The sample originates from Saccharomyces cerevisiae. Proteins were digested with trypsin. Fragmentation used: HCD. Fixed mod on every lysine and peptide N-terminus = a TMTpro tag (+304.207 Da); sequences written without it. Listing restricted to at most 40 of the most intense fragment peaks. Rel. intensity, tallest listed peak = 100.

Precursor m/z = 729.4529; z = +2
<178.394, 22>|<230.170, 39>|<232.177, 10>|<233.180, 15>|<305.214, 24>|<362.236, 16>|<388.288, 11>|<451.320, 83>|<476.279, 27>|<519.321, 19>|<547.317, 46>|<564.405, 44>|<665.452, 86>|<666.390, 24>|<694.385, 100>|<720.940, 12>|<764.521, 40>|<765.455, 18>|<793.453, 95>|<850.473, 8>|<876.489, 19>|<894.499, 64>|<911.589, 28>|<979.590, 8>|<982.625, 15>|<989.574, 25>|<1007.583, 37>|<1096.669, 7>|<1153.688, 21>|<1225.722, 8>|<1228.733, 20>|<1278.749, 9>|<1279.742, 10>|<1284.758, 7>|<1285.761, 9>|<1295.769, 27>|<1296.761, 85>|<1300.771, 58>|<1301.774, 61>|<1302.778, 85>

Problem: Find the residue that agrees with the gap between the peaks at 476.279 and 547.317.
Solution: Measured gap 71.038 versus residue mass 71.037: a match to alanine (A).

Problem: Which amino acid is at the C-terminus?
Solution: Lysine [K].

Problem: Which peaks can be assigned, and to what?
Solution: 305.21 whole tag, 362.24 b1, 451.32 y1, 476.28 b2, 519.32 a3, 547.32 b3, 564.41 y2, 665.45 y3, 666.39 a4, 694.39 b4, 720.94 precursor-NH3^2, 764.52 y4, 765.46 a5, 793.45 b5, 876.49 b6-H2O, 894.50 b6, 911.59 y5, 979.59 a7, 982.63 y6, 989.57 b7-H2O, 1007.58 b7, 1096.67 y7

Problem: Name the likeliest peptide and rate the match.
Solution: GNAFVTLK
Reliability: 99%
Alternatives: n/a

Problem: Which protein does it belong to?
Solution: Eukaryotic translation initiation factor 4B (TIF3, P34167), residues 148 to 155.

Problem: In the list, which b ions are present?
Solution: b1, b2, b3, b4, b5, b6 and b7.

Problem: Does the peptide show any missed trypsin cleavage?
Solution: No, none.